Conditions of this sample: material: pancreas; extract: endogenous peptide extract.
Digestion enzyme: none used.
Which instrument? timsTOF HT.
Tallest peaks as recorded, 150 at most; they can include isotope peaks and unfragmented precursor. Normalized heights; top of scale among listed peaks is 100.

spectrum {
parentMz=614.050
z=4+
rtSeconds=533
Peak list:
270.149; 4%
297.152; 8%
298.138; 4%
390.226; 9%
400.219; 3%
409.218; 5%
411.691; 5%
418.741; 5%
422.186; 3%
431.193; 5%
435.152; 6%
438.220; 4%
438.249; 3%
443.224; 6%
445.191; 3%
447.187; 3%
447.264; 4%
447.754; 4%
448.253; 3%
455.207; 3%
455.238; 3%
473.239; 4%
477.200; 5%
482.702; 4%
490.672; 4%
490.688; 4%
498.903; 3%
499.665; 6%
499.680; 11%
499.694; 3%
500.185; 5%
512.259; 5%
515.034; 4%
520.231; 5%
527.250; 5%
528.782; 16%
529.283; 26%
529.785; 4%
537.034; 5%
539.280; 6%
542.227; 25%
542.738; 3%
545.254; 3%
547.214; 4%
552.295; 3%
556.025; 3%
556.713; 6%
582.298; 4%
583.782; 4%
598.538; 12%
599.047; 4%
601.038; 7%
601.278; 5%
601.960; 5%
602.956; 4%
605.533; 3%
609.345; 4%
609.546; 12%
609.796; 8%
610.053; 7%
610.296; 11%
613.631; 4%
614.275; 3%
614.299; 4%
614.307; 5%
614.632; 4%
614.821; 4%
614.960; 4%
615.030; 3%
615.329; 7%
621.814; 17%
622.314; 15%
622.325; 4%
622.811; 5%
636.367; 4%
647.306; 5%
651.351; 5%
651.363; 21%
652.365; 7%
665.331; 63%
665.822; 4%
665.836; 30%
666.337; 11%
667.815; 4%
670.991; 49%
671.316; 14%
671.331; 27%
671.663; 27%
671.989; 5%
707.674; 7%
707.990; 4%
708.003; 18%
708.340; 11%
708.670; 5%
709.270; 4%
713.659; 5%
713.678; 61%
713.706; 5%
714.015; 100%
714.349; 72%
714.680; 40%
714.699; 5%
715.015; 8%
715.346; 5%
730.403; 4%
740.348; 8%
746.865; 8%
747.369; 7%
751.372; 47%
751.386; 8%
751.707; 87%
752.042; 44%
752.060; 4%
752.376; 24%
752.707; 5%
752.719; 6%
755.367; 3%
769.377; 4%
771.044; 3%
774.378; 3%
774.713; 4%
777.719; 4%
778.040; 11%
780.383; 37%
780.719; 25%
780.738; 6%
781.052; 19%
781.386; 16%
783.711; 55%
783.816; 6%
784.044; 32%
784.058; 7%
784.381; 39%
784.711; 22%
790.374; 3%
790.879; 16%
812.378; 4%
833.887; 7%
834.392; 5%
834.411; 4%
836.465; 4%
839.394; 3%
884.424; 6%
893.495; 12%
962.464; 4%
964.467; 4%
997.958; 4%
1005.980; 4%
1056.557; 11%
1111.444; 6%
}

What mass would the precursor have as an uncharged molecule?
2452.171 Da, obtained as 4 × (m/z − 1.00728).

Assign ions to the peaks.
297.152 → b3-H2O
298.138 → b3-NH3
390.226 → y7 2+
409.218 → y3
418.741 → y8 2+
438.249 → y9-H2O 2+
443.224 → b4
527.250 → y15 3+
528.782 → y10 2+
609.546 → prec-H2O 4+
609.796 → prec-NH3 4+
621.814 → y12 2+
622.314 → y12 2+ isotope
622.811 → y12 2+ 2nd isotope
651.363 → y6
652.365 → y6 isotope
665.331 → y13 2+
665.836 → y13 2+ isotope
666.337 → y13 2+ 2nd isotope
670.991 → y19 3+
671.331 → y19 3+ isotope
671.663 → y19 3+ 2nd isotope
713.678 → y20 3+
714.015 → y20 3+ isotope
714.349 → y20 3+ 2nd isotope
714.680 → y20 3+ 3rd isotope
746.865 → y14 2+
747.369 → y14 2+ isotope
751.372 → y21 3+
751.707 → y21 3+ isotope
752.042 → y21 3+ 2nd isotope
752.376 → y21 3+ 3rd isotope
780.383 → y22 3+
780.719 → y22 3+ isotope
781.052 → y22 3+ 2nd isotope
781.386 → y22 3+ 3rd isotope
790.374 → y15 2+
833.887 → y16 2+
834.392 → y16 2+ isotope
836.465 → y8
884.424 → y17 2+
893.495 → y9
962.464 → y18 2+
1005.980 → y19 2+
1056.557 → y10

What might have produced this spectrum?
NSIQSRTSSYSGEYGGKGGKRFS
Certainty: 99%
Close rivals: nothing close

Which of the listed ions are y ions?
y3, y6, y7, y8, y9, y10, y12, y13, y14, y15, y16, y17, y18, y19, y20, y21 and y22.

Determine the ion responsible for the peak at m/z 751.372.
You are looking at y21 3+ at m/z 751.372, which corresponds to the last 21 residues (IQSRTSSYSGEYGGKGGKRFS), charge 3+.